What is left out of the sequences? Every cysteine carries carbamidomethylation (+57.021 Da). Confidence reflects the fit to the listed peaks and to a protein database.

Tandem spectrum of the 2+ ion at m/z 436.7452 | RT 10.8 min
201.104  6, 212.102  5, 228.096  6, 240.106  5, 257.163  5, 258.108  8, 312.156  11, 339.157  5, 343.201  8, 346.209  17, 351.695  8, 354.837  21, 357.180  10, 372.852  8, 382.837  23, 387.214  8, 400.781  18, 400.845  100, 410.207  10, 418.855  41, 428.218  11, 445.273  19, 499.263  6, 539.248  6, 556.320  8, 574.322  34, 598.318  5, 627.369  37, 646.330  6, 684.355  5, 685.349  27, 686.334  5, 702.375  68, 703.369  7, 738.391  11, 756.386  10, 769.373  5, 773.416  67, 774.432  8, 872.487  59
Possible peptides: {"VAQEVAQK": "confident"}
PTMs: none
Elemental formula: C37H65N11O13
Theoretical neutral mass: 871.4763 Da
Bonds covered: 6 of 7
Neutral mass: 871.476 Da
Stretches of unproven order: Q7-K8
Fragment annotation: y(3) (346.209); y(4) (445.273); y(5) (574.322); y(6) (702.375); y(6)²⁺ (351.695); y(7) (773.416); y(7)²⁺ (387.214); b(4) (428.218); b(6) (598.318); y(2)-H2O (257.163); y(5)-H2O (556.320); y(6)-H2O (684.355); y(6)-NH3 (685.349); y(7)-NH3 (756.386); b(4)-H2O (410.207); prec (872.487); int QE (258.108); int QEV (357.180)

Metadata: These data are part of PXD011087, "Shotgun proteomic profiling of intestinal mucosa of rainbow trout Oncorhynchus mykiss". The sample derives from Oncorhynchus mykiss. Conditions of this sample: material: posterior intestinal mucosa; treatment: mock exposure (sterile tryptic soya broth); time: 3 days post exposure; extract: FASP tryptic digest. Protein cleavage by trypsin. MS instrument: TripleTOF 5600.